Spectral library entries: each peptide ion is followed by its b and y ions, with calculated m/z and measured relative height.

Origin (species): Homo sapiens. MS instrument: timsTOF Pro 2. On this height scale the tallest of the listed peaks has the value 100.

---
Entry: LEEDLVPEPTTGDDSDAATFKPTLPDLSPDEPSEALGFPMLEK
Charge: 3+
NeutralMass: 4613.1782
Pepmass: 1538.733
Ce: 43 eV
masses: [487.20, 600.29, 617.33, 699.36, 764.40, 821.42, 1192.09, 1329.67]
heights: [100, 78, 93, 64, 87, 42, 47, 88]
ann: ["b4", "b5", "y5", "b6", "y6", "y7", "y22²⁺", "y24²⁺"]

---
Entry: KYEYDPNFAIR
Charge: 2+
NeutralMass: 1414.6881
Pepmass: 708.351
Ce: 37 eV
masses: [292.17, 421.21, 699.30, 717.40, 832.43, 995.49, 1124.54, 1128.50, 1287.60]
heights: [43, 6, 26, 100, 20, 13, 22, 20, 29]
ann: ["b2", "b3", "b5", "y6", "y7", "y8", "y9", "b9", "y10"]

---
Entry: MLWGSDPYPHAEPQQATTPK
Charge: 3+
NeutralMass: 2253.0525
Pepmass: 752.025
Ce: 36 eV
masses: [245.13, 431.21, 435.74, 446.26, 488.23, 517.30, 592.76, 645.36, 652.83, 690.29, 782.89, 805.36, 840.40, 870.47, 883.92, 912.43, 999.51, 1005.47, 1005.95, 1070.55, 1207.61, 1304.66, 1564.78]
heights: [99, 43, 97, 40, 85, 23, 52, 26, 60, 42, 81, 35, 69, 57, 73, 83, 46, 58, 100, 65, 46, 36, 27]
ann: ["b2", "b3", "y8²⁺", "y4", "b4", "y5", "b10²⁺", "y6", "y12²⁺", "b6", "y14²⁺", "b14²⁺", "y15²⁺", "y8", "y16²⁺", "y17²⁺", "y9", "y18²⁺", "b18²⁺", "y10", "y11", "y12", "y14"]

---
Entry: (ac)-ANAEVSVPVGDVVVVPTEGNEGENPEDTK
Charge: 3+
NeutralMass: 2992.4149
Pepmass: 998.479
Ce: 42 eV
masses: [228.10, 248.16, 299.14, 428.18, 527.25, 589.28, 703.33, 758.82, 808.36, 889.39, 1141.05, 1189.50, 1516.64]
heights: [56, 46, 42, 100, 46, 52, 28, 72, 28, 14, 34, 36, 34]
ann: ["b2", "y2", "b3", "b4", "b5", "y5", "y6", "y14²⁺", "y15²⁺", "y8", "y22²⁺", "y11", "y14"]

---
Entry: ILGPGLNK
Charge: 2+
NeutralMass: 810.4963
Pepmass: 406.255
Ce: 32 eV
masses: [261.16, 374.24, 431.26, 528.31, 585.34, 698.42]
heights: [35, 39, 27, 100, 46, 61]
ann: ["y2", "y3", "y4", "y5", "y6", "y7"]

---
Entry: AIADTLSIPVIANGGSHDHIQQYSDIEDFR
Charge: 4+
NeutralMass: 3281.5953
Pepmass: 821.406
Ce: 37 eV
masses: [256.17, 322.19, 371.19, 566.26, 679.34, 833.38, 935.48, 1059.47, 1094.99, 1151.53, 1172.52, 1249.59, 1300.58]
heights: [52, 100, 43, 33, 62, 67, 39, 52, 45, 63, 42, 40, 83]
ann: ["b3", "y2", "b4", "y4", "y5", "y13²⁺", "b19²⁺", "y18²⁺", "y19²⁺", "y20²⁺", "y9", "y22²⁺", "y10"]

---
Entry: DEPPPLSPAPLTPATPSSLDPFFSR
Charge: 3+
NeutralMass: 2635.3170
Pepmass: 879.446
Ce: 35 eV
masses: [245.08, 342.13, 576.79, 627.31, 649.32, 653.34, 711.36, 736.35, 761.88, 768.37, 818.42, 833.40, 866.95, 881.45, 904.44, 950.99, 968.48, 994.51, 1055.52, 1099.58, 1114.58, 1148.10, 1152.57, 1215.63, 1253.62, 1324.65, 1421.71, 1484.76]
heights: [41, 59, 100, 39, 23, 30, 76, 32, 37, 25, 57, 37, 47, 25, 34, 48, 52, 48, 12, 56, 14, 50, 45, 29, 23, 56, 15, 17]
ann: ["b2", "b3", "y10²⁺", "y11²⁺", "b6", "y5", "y13²⁺", "b7", "y14²⁺", "y6", "y15²⁺", "b8", "y16²⁺", "y7", "b9", "y18²⁺", "y8", "y19²⁺", "y9", "y21²⁺", "b11", "y22²⁺", "y10", "b12", "y11", "y12", "y13", "b15"]

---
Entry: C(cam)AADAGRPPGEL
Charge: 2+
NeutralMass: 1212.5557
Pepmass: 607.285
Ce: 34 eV
masses: [303.11, 418.14, 489.18, 512.27, 725.39, 796.43, 911.46, 953.43, 982.50, 1053.53]
heights: [73, 86, 99, 77, 94, 60, 51, 64, 100, 59]
ann: ["b3", "b4", "b5", "y5", "y7", "y8", "y9", "b10", "y10", "y11"]

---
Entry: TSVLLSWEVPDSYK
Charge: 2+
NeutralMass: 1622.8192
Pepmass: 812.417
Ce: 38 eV
masses: [288.16, 397.21, 401.24, 512.24, 514.32, 601.36, 609.29, 708.36, 787.43, 837.40, 916.48, 1023.48, 1110.51, 1112.60, 1223.59, 1336.68]
heights: [46, 27, 35, 38, 30, 32, 100, 42, 24, 18, 27, 31, 70, 11, 13, 35]
ann: ["b3", "y3", "b4", "y4", "b5", "b6", "y5", "y6", "b7", "y7", "b8", "y8", "y9", "b10", "y10", "y11"]

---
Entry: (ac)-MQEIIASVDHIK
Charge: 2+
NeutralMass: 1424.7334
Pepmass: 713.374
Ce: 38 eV
masses: [260.20, 302.12, 397.26, 431.16, 512.28, 544.24, 611.35, 657.33, 698.38, 728.36, 769.42, 815.40, 882.50, 995.59, 1124.63, 1252.69]
heights: [21, 73, 15, 100, 18, 18, 14, 31, 32, 12, 81, 14, 85, 13, 9, 16]
ann: ["y2", "b2", "y3", "b3", "y4", "b4", "y5", "b5", "y6", "b6", "y7", "b7", "y8", "y9", "y10", "y11"]

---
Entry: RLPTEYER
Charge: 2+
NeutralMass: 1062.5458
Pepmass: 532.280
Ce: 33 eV
masses: [597.34, 697.32, 794.37, 889.44, 907.45]
heights: [97, 50, 100, 88, 88]
ann: ["b5", "y5", "y6", "b7", "y7"]